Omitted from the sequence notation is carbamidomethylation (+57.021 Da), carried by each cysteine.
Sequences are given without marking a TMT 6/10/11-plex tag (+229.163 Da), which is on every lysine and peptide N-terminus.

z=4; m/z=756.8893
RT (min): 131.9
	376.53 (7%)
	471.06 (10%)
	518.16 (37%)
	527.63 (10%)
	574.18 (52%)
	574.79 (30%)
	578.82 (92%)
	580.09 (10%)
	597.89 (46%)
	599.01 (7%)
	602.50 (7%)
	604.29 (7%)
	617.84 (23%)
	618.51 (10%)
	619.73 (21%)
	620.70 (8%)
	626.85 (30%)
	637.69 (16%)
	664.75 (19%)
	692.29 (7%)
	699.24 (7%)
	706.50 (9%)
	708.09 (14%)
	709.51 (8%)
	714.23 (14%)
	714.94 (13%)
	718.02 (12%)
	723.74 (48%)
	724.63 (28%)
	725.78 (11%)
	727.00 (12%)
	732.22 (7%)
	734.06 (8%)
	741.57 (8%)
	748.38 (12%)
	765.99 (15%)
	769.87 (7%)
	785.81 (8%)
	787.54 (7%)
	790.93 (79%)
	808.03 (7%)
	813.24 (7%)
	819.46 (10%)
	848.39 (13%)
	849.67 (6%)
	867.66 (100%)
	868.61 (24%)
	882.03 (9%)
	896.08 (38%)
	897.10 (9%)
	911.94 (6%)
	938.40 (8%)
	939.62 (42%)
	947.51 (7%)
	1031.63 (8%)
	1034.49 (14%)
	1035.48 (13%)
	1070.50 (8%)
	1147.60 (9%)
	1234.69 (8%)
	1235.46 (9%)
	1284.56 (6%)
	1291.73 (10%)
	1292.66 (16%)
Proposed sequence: GEETAMWISGPGPAPSKST(+79.97)PEK
Chance of being right: 0.65
Competing matches: GEETAMWISGPGPAPSKS(+79.97)TPEK (0.20); GEETAMWISGPGPAPS(+79.97)KSTPEK (0.10)
Localization is not certain.
Observed mass: 3023.528 Da
Marked peaks under the best match: y12+++ 578.82; y13+++ 597.89; y3 602.50; y14+++ 626.85; y15+++ 664.75; b5-H2O 699.24; y8++ 706.50; b12++ 723.74; y10-H3PO4++ 741.57; y11-H3PO4++ 769.87; b6 848.39; y12++ 867.66; y13++ 896.08; y14++ 939.62; y15-H3PO4++ 947.51; b7 1034.49; b8 1147.60; b9 1234.69; b10 1291.73

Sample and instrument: This one is from Mus musculus. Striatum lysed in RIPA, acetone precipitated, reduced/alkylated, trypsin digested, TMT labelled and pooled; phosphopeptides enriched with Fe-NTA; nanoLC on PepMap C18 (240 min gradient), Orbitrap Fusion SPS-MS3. Conditions of this sample: material: striatum; treatment: L-DOPA; extract: phosphopeptide enrichment (Fe-NTA). Protease for the digest: trypsin. Instrument and fragmentation method: Orbitrap Fusion, CID. Fragments were measured at unit resolution, so match them within 0.5 m/z.